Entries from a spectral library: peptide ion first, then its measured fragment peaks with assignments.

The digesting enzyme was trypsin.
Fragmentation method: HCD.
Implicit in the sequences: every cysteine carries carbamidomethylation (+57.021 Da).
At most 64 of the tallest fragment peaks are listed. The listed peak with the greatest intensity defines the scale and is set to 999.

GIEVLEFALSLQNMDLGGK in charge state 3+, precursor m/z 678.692
143.1097 63
143.1177 999 a(2)
171.1126 425 b(2)
173.1276 105 int LS-CO
175.1184 126
183.1119 117 int LS-H2O
185.1286 92 int AL
201.1228 189 int LS
215.1377 102 int IE-CO
219.2827 85
229.1187 211 int EV
242.1496 105 int LQ
243.1321 164 int IE
261.1558 438 y(3)
277.1183 132 int EF
300.1544 158 b(3)
374.2395 427 y(4)
399.2246 157 b(4)
400.2679 150
409.2181 116
480.2841 125
489.2661 462 y(5)
620.3083 133 y(6)
623.9639 118
647.4439 118
713.0568 147
734.3471 806 y(7)
844.4014 164 y(8)-H2O
845.3763 456 y(8)-NH3
846.4022 198
862.4092 432 y(8)
975.4797 166 y(9)
1062.5298 728 y(10)
1175.6124 237 y(11)
1264.2405 152
2056.7080 154
Match probability: 99%

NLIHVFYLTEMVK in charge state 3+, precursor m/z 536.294
141.1017 56
147.1126 229 y(1)
155.1178 112
166.0612 171
183.1129 147
200.1392 576 a(2)
203.1023 89 int TE-CO
203.1209 66
209.1394 153 int HV-CO
223.1556 89 int IH-CO
228.1338 117 b(2)
231.0968 365 int TE
234.1229 141
237.1344 186 int HV
246.1811 278 y(2)
249.1595 55
251.1501 381 int IH
261.0900 70 int EM
267.1488 242
295.1447 54
299.0628 71
326.1710 68 int LTE-H2O
344.1824 72 int LTE
350.2176 192 int IHV
362.1374 388 int TEM
364.2335 82 int LIH
366.1928 50
374.2191 50
377.2218 310 y(3)
384.2031 71 int HVF
390.1631 136
419.2394 134
433.2115 45
444.2237 203
461.2019 49
461.2606 82
475.2228 64 int LTEM
478.2756 219 b(4)
488.2546 84 y(4)-H2O
506.2652 279 y(4)
518.3066 177
543.2927 209
547.2704 55
549.3530 53 a(5)
560.3185 116 b(5)-NH3
577.3456 281 b(5)
607.3110 999 y(5)
633.8309 122 y(10)++
665.3777 228
690.3624 258
696.4109 44
702.3906 60 y(6)-H2O
707.3832 112 b(6)-NH3
720.3954 440 y(6)
724.4144 234 b(6)
828.4408 112
853.4235 86
859.4909 48
865.4472 47 y(7)-H2O
870.4534 62 b(7)-NH3
883.4579 202 y(7)
887.4724 132 b(7)
1030.5265 299 y(8)
1129.5952 246 y(9)
Match probability: 99%

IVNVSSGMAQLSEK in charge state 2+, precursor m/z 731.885
144.8292 32
147.1126 55 y(1)
157.1337 33
161.3374 36
169.0972 96 int VS-H2O
171.1133 33
173.1286 121 int LS-CO
175.1189 85
183.1132 64 int LS-H2O
185.1648 618 a(2)
186.1240 333 int VN-CO
187.1076 51 int VS
201.1231 62 int LS
213.1592 304 b(2)
214.1184 301 int VN
230.0771 70
233.1296 43
243.2028 42
244.0948 86
258.1452 50 y(2)-H2O
276.1563 48 y(2)
283.1382 62
284.1254 60
299.0991 114
318.1776 51
327.2023 651 b(3)
331.1987 97
353.1445 56
363.1883 80 y(3)
382.7147 56
391.1988 106
398.2770 49
476.2739 212 y(4)
521.2760 64
533.2670 93
587.3164 59
604.3247 68 y(5)
634.2695 59
648.3004 117
674.3189 194
675.3790 102 y(6)
714.3185 98
811.3637 115
849.3678 236
863.4263 290 y(8)
870.4470 94
891.3638 70
928.4290 57
934.4462 194
942.4684 59
950.4587 387 y(9)
1018.5538 183
1019.4944 84 y(10)-H2O
1037.4910 999 y(10)
1039.5134 68
1075.5398 79
1077.4911 87
1136.5636 86 y(11)
1137.5569 101 y(11) isotope
1141.4918 73
1250.5978 450 y(12)
1261.6119 113
1492.0493 75
Match probability: 99%

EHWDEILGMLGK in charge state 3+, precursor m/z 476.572
147.1125 99 y(1)
157.1331 17
159.0912 89 W immonium
161.0744 43 int GM-CO
171.1119 24 int LG
176.0814 25
186.1235 108 y(2)-H2O
186.5740 19
187.1079 45 y(2)-NH3
189.0689 151 int GM
198.4218 20
200.0202 17
204.1341 559 y(2)
221.1036 95
235.1085 33
249.0983 343 b(2)-H2O
257.1315 41
267.1089 421 b(2)
276.0033 20
295.1924 23
302.1205 28
302.1536 198 int LGM
306.1276 25
317.1835 45
317.2180 453 y(3)
324.1455 37 int HW
340.8838 22
359.1729 23 int GMLG
409.2096 30
414.1339 27
431.1587 91 int WDE
435.1792 93 b(3)-H2O
448.2587 111 y(4)
453.1861 176 b(3)
469.2148 51
505.2071 46
505.2801 999 y(5)
507.2769 82
550.2037 237 b(4)-H2O
568.2133 273 b(4)
596.2055 66
618.3636 521 y(6)
619.4589 33
669.2650 127 a(5)
679.2429 244 b(5)-H2O
697.2569 668 b(5)
749.9165 25
765.3315 36
782.3428 53 a(6)
792.3248 30 b(6)-H2O
810.3467 227 b(6)
1387.3267 29
1439.9166 40
Match probability: 99%

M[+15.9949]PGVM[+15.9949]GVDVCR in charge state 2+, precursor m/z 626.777
141.1023 102
146.4113 80
147.1118 129
155.0808 128 int PG
157.0954 110 int GV
173.1275 124
175.1189 205 y(1)
180.7925 116
181.0962 263 b(2)-CH4SO
201.1231 127
217.3875 138
245.0959 214 b(2)
264.1359 124
267.2628 128
304.5148 110
328.3059 124
373.1904 223 a(4)
401.1851 156 b(4)
434.2189 567 y(3)
487.2191 159
497.6136 150
506.0234 132
549.2456 314 y(4)
553.2615 788 y(10)++
558.7531 164
562.7826 249
585.7724 236
594.7773 166 parent-CH4SO++
595.2771 173 parent-CH4SO++ isotope
705.3338 850 y(6)
788.3693 999 y(7)-CH4SO
789.3878 539
852.3652 547 y(7)
862.3906 170
871.1098 152
887.4279 216
944.4644 302 y(9)-CH4SO
951.4343 293 y(8)
988.3623 199
1008.4579 253 y(9)
Match probability: 99%